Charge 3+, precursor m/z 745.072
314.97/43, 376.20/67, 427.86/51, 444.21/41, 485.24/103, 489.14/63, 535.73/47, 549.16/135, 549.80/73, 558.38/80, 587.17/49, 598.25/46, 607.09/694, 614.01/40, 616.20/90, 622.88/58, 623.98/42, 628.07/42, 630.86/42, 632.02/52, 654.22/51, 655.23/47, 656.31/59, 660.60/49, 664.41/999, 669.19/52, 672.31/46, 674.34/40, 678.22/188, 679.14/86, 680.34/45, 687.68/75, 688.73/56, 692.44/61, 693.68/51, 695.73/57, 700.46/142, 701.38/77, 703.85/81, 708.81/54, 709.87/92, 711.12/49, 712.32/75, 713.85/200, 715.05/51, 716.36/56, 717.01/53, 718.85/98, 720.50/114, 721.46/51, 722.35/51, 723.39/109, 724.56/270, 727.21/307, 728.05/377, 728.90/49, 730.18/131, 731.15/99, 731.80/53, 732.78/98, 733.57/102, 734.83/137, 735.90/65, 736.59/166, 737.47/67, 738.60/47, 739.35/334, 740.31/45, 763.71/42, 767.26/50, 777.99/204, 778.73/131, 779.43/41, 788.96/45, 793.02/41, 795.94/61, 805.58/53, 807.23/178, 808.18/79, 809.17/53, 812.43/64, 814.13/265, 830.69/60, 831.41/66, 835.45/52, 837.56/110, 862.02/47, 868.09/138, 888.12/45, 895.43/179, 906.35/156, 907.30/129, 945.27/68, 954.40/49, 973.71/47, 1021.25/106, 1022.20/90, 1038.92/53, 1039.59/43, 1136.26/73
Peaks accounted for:
444.21	y4
549.16	b7^2+
607.09	y5
664.41	b9^2+
678.22	y6
679.14	y6 isotope
713.85	b10^2+
723.39	b4-H2O
778.73	b11^2+
807.23	y7
808.18	y7 isotope
814.13	b12^2+
868.09	y15^2+
895.43	b13^2+
906.35	y8
Best hit: (+229.16)-RLEIINEDDVEAYVGLR (0.99)
Modifications: a TMT 6/10/11-plex tag on the N-terminus
Formula: C95[13C]4H162N25[15N]O32
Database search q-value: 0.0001
Organism: Mus musculus

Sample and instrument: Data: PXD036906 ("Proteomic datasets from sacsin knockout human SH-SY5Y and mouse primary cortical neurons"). The analysed material came from Mus musculus. The proteins had been digested by trypsin. Fragmentation | CID. MS2 resolution: low (0.5 m/z tolerance).